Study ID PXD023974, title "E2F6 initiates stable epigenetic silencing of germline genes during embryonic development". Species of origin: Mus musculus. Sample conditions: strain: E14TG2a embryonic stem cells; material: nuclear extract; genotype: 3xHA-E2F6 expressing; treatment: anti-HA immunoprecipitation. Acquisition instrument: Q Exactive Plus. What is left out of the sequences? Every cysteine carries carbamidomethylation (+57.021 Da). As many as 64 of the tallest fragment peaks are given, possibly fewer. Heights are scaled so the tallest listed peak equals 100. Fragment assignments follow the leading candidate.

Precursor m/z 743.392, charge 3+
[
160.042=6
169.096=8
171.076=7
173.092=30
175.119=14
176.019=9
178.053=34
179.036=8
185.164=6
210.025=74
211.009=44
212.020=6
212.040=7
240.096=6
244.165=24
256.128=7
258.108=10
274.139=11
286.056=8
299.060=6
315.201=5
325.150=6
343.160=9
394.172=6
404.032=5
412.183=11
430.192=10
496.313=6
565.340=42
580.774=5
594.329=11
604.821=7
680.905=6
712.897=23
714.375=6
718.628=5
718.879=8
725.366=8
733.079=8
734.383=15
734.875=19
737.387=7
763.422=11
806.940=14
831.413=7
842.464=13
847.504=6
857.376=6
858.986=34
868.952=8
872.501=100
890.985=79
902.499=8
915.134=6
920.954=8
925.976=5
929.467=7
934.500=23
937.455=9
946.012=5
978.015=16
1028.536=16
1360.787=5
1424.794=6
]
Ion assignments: none made
Possible peptides: no peptide assigned